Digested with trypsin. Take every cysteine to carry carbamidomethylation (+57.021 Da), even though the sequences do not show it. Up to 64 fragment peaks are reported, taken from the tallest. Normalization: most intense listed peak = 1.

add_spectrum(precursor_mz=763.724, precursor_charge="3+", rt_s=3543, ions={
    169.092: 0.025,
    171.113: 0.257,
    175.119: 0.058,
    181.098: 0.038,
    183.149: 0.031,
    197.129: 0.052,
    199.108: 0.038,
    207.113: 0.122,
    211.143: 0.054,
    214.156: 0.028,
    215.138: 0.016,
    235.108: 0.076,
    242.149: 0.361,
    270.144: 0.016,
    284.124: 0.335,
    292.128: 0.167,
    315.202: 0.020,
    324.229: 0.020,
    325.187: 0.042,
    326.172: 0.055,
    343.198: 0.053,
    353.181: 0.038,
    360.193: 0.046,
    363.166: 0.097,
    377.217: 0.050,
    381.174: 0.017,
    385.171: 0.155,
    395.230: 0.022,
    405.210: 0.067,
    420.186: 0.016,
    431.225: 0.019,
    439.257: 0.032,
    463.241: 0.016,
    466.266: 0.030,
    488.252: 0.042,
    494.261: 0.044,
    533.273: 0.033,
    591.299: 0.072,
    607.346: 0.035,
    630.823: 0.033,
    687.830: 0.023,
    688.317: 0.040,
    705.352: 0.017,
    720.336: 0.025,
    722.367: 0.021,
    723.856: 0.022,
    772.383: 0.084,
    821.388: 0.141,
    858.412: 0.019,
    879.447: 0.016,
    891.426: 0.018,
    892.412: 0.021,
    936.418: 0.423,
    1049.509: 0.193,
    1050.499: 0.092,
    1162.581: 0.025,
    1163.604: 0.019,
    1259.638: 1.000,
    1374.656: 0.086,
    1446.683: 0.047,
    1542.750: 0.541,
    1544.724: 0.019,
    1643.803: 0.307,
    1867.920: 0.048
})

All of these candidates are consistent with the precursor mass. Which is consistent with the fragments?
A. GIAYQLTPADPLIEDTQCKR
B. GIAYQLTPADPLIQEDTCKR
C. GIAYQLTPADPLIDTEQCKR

Candidate C: GIAYQLTPADPLIDTEQCKR. Number of matched b and y ions: 15 for A, 14 for B and 17 for C.

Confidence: confident
What each peak is: 171.113 b2, 175.119 y1, 181.098 internal-TP-H2O, 183.149 internal-PL-CO, 197.129 internal-LT-H2O, 199.108 internal-TP, 207.113 internal-AY-CO, 211.143 internal-PL, 214.156 a3, 215.138 internal-LT, 235.108 internal-AY, 242.149 b3, 270.144 internal-TPA, 284.124 internal-PAD, 292.128 internal-YQ, 324.229 internal-PLI, 325.187 internal-QLT-H2O, 326.172 internal-DPL, 343.198 internal-QLT, 363.166 internal-AYQ, 377.217 a4, 381.174 internal-PADP, 385.171 internal-TPAD, 405.210 b4, 463.241 y3, 494.261 internal-PADPL, 533.273 b5, 591.299 y4, 607.346 internal-PADPLI, 687.830 y11 2+, 720.336 y5, 821.388 y6, 936.418 y7, 1049.509 y8, 1162.581 y9, 1259.638 y10, 1374.656 y11, 1542.750 y13, 1643.803 y14, 1867.920 y16-NH3